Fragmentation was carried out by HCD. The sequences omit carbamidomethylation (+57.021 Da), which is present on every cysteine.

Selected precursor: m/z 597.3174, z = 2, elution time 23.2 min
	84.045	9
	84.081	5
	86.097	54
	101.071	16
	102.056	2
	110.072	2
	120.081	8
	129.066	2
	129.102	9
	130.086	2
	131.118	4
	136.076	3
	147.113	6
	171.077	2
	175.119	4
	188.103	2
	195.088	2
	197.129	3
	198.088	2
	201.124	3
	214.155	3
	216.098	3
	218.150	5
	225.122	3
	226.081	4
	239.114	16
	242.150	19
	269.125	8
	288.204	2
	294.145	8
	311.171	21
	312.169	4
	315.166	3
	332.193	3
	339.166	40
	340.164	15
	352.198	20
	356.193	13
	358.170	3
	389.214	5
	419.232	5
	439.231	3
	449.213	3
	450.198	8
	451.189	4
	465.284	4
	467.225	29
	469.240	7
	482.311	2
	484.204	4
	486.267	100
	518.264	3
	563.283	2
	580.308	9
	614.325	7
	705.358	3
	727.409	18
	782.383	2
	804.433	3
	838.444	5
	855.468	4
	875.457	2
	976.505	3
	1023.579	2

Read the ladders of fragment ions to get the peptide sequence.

The neutral mass is 1192.620 Da for the 2+ precursor at m/z 597.3174.

y series, read from the C-terminus, beginning at water plus a proton (19.018):
y1 147.113: +128.095 = K
y2 218.150: +71.037 = A
y3 332.193: +114.043 = N
y4 389.214: +57.021 = G
y5 486.267: +97.053 = P
y6 614.325: +128.058 = Q
y7 727.409: +113.084 = L/I
y8 855.468: +128.059 = Q
Between the last y ion and the whole peptide (MH+): 338.16 = a stretch that the mass alone does not identify

From a start of one proton (1.007), the b ions read from the N-terminal end:
b 226.081: +225.074 = a stretch that the mass alone does not identify
b 339.166: +113.085 = L/I
b 467.225: +128.059 = Q
b 580.308: +113.083 = L/I

The steps fix {225.074}LQLQPGNAK, where a mass stands for residues that they leave open. I and L are not distinguished.

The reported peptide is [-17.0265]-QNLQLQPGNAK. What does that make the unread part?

- [-17.0265]-QN: calculated 225.075, observed 225.074
The whole peptide comes to 1192.620 Da, against 1192.620 measured.

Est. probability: 99%
Peak identities: a1+ 84.045, imm K-NH3 84.081, imm L/I 86.097, imm Q 101.071, y1-H2O+ 129.102, y1-NH3+ 130.086, y1+ 147.113, a2+ 198.088, y2-NH3+ 201.124, internal LQ-CO 214.155, y2+ 218.150, b2+ 226.081, internal LQ 242.150, internal PGN 269.125, a3+ 311.171, y3-NH3+ 315.166, y3+ 332.193, b3+ 339.166, internal PGNA 340.164, internal NLQ 356.193, y4+ 389.214, a4+ 439.231, b4-H2O+ 449.213, b4-NH3+ 450.198, b4+ 467.225, y5-NH3+ 469.240, y5+ 486.267, b5-NH3+ 563.283, b5+ 580.308, y6+ 614.325, y7+ 727.409, y8-NH3+ 838.444, y8+ 855.468